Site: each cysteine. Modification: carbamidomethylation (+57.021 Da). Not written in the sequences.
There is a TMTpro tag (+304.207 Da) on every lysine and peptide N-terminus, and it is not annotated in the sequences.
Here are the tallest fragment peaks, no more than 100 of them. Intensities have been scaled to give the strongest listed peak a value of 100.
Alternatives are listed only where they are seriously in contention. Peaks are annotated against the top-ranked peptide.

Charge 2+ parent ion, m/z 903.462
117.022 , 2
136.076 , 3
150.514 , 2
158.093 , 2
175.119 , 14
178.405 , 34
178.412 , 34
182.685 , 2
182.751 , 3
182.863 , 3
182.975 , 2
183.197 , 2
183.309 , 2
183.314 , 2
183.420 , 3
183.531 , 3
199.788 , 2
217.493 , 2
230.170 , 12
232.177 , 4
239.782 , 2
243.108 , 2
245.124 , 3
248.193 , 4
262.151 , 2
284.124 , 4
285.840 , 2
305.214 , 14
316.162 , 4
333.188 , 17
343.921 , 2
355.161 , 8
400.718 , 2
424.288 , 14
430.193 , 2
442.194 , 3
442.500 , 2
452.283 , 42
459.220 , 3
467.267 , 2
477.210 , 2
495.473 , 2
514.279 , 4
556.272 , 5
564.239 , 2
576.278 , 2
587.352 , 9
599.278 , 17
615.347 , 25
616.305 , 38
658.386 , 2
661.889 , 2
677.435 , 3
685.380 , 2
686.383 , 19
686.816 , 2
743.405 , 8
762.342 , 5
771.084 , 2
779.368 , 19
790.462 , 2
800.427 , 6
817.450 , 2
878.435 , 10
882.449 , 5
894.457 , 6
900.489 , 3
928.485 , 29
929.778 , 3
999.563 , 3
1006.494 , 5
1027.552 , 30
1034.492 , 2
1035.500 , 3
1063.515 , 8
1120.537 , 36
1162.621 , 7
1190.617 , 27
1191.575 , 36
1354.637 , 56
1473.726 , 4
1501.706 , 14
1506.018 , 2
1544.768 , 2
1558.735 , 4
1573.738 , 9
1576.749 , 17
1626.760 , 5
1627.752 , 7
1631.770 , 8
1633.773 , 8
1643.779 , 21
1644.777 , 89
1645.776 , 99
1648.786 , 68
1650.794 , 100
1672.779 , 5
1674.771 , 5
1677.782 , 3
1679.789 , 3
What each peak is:
m/z 175.119: y1 +R
m/z 262.151: y2 +S
m/z 333.188: y3 +A
m/z 616.305: y6 +PGE
m/z 779.368: y7 +Y
m/z 878.435: y8 +V
m/z 1006.494: y9 +Q
m/z 1063.515: y10 +G
m/z 1120.537: y11 +G
m/z 1191.575: y12 +A
m/z 1354.637: y13 +Y
m/z 452.283: b1 +F
m/z 615.347: b2 +Y
m/z 686.383: b3 +A
m/z 743.405: b4 +G
m/z 800.427: b5 +G
m/z 928.485: b6 +Q
m/z 1027.552: b7 +V
m/z 1190.617: b8 +Y
m/z 1473.726: b11 +PGE
m/z 1544.768: b12 +A
m/z 158.093: y1-NH3
m/z 245.124: y2-NH3
m/z 316.162: y3-NH3
m/z 599.278: y6-NH3
m/z 762.342: y7-NH3
m/z 424.288: a1
m/z 587.352: a2
m/z 658.386: a3
m/z 900.489: a6
m/z 999.563: a7
m/z 1162.621: a8
m/z 894.457: precursor-H2O++
m/z 243.108: GGQ internal
m/z 284.124: PGE internal
m/z 355.161: PGEA internal
m/z 442.194: PGEAS internal
m/z 136.076: imm Y
m/z 305.214: whole tag
Best hit: FYAGGQVYPGEASR [confident, 99%]
Modifications: only the fixed ones; Elemental formula: C76[13C]7H121N19[15N]2O24; Calculated monoisotopic mass: 1804.9069 Da; Intensity explained: 46%; Bond coverage: 11 of 13; Termini: one end was not made by the enzyme; Order not fixed by the main ion series: P9-E11

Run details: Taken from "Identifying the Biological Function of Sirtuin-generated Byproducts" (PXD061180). The biological source of the sample is Homo sapiens. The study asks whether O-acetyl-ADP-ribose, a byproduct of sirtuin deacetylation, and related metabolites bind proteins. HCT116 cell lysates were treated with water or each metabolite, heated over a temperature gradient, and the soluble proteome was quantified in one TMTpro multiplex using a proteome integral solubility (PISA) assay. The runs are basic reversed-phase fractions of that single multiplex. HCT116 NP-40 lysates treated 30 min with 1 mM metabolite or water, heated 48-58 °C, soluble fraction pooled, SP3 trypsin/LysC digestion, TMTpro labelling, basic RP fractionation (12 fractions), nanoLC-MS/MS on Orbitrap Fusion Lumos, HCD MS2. Conditions of this sample: strain: HCT116; material: cell lysate; extract: soluble fraction after 48-58 °C heat gradient; multiplexed treatments: water control, O-acetyl-ADP-ribose, ADP-ribose, nicotinamide, NAD, AMP (1 mM each). Protease for the digest: trypsin. MS instrument: Orbitrap Fusion Lumos | fragmentation: HCD.